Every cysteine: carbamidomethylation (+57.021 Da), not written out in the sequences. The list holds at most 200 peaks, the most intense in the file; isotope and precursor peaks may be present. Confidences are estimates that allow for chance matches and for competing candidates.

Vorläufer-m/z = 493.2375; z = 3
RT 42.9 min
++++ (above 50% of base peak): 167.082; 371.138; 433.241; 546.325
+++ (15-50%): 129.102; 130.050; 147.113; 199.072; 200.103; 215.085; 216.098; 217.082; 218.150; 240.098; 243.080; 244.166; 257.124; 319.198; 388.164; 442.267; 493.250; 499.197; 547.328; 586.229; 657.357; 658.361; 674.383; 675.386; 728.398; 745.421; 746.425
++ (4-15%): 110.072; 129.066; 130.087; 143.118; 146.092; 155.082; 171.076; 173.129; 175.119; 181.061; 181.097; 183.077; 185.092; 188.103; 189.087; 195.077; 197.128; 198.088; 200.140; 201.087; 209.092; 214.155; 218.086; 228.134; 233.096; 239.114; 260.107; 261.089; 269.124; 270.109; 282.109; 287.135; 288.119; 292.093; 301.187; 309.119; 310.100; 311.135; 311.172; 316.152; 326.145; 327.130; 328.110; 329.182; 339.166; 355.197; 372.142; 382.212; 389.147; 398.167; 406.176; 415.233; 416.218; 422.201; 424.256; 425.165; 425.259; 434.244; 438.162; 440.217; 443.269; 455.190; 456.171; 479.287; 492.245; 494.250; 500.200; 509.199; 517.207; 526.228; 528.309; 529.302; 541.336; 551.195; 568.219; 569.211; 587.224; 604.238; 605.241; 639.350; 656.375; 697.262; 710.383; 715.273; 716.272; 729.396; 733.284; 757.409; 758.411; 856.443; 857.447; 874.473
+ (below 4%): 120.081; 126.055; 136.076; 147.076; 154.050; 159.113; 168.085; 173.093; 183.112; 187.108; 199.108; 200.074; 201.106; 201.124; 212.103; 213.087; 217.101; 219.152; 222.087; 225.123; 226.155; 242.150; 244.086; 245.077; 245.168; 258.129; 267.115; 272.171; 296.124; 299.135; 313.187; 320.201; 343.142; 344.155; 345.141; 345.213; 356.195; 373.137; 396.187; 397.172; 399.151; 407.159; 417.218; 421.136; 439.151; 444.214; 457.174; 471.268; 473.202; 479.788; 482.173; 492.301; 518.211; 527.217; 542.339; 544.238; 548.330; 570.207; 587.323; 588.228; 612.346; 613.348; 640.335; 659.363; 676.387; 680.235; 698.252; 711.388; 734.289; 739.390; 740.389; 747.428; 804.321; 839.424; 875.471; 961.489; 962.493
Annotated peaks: y1 +K = 147.113 | y2 +A = 218.150 | y3 +T = 319.198 | y4 +N = 433.241 | y5 +I = 546.325 | y6 +Q = 674.383 | y7 +A = 745.421 | y9 +SE = 961.489 | b2 +EM = 261.089 | b3 +Q = 389.147 | b4 +Q = 517.207 | b5 +S = 604.238 | b6 +E = 733.284 | b7 +A = 804.321 | y1-H2O = 129.102 | y1-NH3 = 130.087 | y2-H2O = 200.140 | y2-NH3 = 201.124 | y3-H2O = 301.187 | y4-H2O = 415.233 | y4-NH3 = 416.218 | y5-H2O = 528.309 | y5-NH3 = 529.302 | y6-H2O = 656.375 | y6-NH3 = 657.357 | y6-NH3 2+ = 329.182 | y7-NH3 = 728.398 | b2-H2O = 243.080 | b3-H2O = 371.138 | b4-H2O = 499.197 | b5-H2O = 586.229 | b6-H2O = 715.273 | a2 = 233.096 | internal TA-H2O = 155.082 | internal TA = 173.093 | internal EA-H2O = 183.077 | internal QS-CO = 188.103 | internal SE-CO = 189.087 | internal QS-H2O = 198.088 | internal SE-H2O = 199.072 | internal AQ = 200.103 | internal EA = 201.087 | internal QI-CO = 214.155 | internal QS = 216.098 | internal SE = 217.082 | internal IN = 228.134 | internal QI = 242.150 | internal QQ = 257.124 | internal MQ = 260.107 | internal NTA-H2O = 269.124 | internal SEA-H2O = 270.109 | internal NTA = 287.135 | internal SEA = 288.119 | internal AQI = 313.187 | internal QQS-H2O = 326.145 | internal QSE-H2O = 327.130 | internal QQS = 344.155 | internal QSE = 345.141 | internal QIN = 356.195 | internal MQQ = 388.164 | internal QQSE = 473.202 | internal SE-H2O M+1 = 200.074 | internal AQ M+1 = 201.106 | internal QS M+1 = 217.101 | internal SE M+1 = 218.086 | y2 M+1 = 219.152 | b2-H2O M+1 = 244.086 | internal QQ M+1 = 258.129 | y3 M+1 = 320.201 | b3-H2O M+1 = 372.142 | y4-NH3 M+1 = 417.218 | y4 M+1 = 434.244 | b4-H2O M+1 = 500.200 | b4 M+1 = 518.211 | y5 M+1 = 547.328 | y5 M+2 = 548.330 | b5 M+1 = 605.241 | y6-NH3 M+1 = 658.361 | y6-NH3 M+2 = 659.363 | y6 M+1 = 675.386 | y6 M+2 = 676.387 | b6-H2O M+1 = 716.272 | y7-NH3 M+1 = 729.396 | b6 M+1 = 734.289 | y7 M+1 = 746.425 | y7 M+2 = 747.428 | y9 M+1 = 962.493
Sequences that fit:
* EMQQSEAQINTAK - confident
Molecular formula: C59H100N18O24S
Calculated mass: 1476.6879 Da
Error: +1.9 ppm
Matched intensity: 63%
Observed mass: 1476.691 Da
Residues the ladder does not order: E1-M2

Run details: The material is from Homo sapiens. The peptides come from proteins digested with trypsin. For these spectra the fragmentation method was HCD.